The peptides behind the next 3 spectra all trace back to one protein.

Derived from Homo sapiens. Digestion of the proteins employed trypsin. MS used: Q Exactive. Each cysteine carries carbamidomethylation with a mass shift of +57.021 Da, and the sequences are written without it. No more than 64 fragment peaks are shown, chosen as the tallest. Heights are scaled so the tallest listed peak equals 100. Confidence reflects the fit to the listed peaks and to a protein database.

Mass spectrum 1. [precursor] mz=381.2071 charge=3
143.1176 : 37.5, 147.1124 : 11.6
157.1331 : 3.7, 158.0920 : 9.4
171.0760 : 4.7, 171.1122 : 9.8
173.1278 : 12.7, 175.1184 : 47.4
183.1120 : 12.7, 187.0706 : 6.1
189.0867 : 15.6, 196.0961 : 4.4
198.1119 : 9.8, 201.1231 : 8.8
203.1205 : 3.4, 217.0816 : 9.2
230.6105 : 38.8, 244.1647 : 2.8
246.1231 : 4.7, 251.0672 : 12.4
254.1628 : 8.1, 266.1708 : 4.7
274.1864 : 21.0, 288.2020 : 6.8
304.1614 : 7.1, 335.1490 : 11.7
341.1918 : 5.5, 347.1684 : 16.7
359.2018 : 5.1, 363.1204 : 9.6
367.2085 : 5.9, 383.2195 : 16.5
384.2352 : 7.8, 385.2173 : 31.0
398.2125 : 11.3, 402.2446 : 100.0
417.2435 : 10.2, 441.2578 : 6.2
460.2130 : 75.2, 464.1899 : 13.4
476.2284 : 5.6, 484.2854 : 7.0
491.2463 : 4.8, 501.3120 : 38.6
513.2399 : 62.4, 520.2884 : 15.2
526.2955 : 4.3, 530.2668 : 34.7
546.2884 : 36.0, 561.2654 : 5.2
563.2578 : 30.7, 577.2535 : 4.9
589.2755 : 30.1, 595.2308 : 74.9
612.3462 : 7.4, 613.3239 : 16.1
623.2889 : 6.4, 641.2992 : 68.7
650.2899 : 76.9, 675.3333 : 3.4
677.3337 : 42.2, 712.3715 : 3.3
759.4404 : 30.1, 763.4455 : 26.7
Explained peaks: y1 +R at 175.1184, y2 +V at 274.1864, y3 +Q at 402.2446, y4 +V at 501.3120, b2 +RP at 254.1628, b3 +S at 341.1918, b4 +G at 398.2125, b5 +D at 513.2399, b6 +Q at 641.2992, y1-NH3 at 158.0920, y3-H2O at 384.2352, y3-NH3 at 385.2173, y4-NH3 at 484.2854, y5-NH3 at 612.3462, b6-H2O at 623.2889
Candidate: RPSGDQVQVR [high]

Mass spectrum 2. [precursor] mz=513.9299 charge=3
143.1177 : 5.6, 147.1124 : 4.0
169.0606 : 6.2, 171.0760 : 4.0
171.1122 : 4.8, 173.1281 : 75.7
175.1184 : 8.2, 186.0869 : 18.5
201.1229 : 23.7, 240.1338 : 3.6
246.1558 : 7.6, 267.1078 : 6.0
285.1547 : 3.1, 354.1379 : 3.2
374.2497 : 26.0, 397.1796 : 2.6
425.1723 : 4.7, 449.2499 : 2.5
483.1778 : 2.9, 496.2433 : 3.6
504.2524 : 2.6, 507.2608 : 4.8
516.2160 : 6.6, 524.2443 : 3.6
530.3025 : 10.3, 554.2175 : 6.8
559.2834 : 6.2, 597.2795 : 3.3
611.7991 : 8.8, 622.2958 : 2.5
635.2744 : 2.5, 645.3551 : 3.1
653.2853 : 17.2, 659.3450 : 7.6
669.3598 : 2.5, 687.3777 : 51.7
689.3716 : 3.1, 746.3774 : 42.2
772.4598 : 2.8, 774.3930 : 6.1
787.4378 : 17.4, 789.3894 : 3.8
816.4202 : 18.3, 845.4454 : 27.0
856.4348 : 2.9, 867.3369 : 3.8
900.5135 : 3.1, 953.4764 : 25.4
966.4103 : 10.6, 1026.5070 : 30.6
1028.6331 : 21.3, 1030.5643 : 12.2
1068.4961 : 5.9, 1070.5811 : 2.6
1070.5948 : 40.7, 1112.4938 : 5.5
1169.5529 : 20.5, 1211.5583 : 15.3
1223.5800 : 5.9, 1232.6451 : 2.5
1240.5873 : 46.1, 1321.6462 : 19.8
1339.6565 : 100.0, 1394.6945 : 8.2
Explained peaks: y1 +K at 147.1124, y3 +AR at 374.2497, y6 +PTD at 687.3777, y7 +E at 816.4202, y8 +H at 953.4764, y9 +D at 1068.4961, y10 +T at 1169.5529, y11 +A at 1240.5873, y12 +V at 1339.6565, b2 +SI at 201.1229, y6-H2O at 669.3598, y12-H2O at 1321.6462, a2 at 173.1281, VA-CO internal at 143.1177, VA internal at 171.1122, HE internal at 267.1078, TDH internal at 354.1379
Candidate: SIVATDHEPTDARK [high]

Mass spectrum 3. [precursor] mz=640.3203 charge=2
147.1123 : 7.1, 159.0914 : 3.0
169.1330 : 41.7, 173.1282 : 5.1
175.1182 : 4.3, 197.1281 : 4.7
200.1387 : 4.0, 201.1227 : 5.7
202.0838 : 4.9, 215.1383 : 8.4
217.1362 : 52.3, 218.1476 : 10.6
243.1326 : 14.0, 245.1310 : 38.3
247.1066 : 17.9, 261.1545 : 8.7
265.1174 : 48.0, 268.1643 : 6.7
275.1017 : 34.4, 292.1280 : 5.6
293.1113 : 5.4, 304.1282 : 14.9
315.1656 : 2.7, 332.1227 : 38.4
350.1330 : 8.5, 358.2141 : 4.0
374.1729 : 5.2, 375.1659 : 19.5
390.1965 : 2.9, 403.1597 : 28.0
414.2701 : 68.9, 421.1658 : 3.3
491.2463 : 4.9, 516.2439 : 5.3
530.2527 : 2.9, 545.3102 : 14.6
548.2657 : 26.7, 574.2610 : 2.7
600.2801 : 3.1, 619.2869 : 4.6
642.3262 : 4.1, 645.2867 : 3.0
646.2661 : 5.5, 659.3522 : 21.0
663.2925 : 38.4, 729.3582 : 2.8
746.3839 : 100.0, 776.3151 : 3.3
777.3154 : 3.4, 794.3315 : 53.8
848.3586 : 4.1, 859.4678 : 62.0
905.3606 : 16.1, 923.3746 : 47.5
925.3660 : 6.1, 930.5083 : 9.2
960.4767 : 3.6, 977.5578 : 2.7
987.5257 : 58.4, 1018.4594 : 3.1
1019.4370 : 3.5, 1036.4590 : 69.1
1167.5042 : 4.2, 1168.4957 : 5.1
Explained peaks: y1 +K at 147.1123, y2 +A at 218.1476, y4 +PV at 414.2701, y5 +M at 545.3102, y6 +N at 659.3522, y7 +S at 746.3839, y8 +L at 859.4678, y9 +A at 930.5083, y10 +G at 987.5257, b2 +EY at 293.1113, b3 +G at 350.1330, b4 +A at 421.1658, y2-H2O at 200.1387, y2-NH3 at 201.1227, y6-NH3 at 642.3262, y7-NH3 at 729.3582, b2-H2O at 275.1017, b3-H2O at 332.1227, b4-H2O at 403.1597, b5-H2O at 516.2439, b8-H2O at 848.3586, a2 at 265.1174, PV-CO internal at 169.1330, PV internal at 197.1281, PVA internal at 268.1643, YGA internal at 292.1280, LSN internal at 315.1656
Candidate: EYGALSNMPVAK [high]

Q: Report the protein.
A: Glutamyl aminopeptidase (ENPEP, Q07075).

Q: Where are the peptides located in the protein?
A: RPSGDQVQVR (149-158), SIVATDHEPTDARK (216-229), EYGALSNMPVAK (252-263).

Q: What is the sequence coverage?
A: 36 of 957 residues (4%).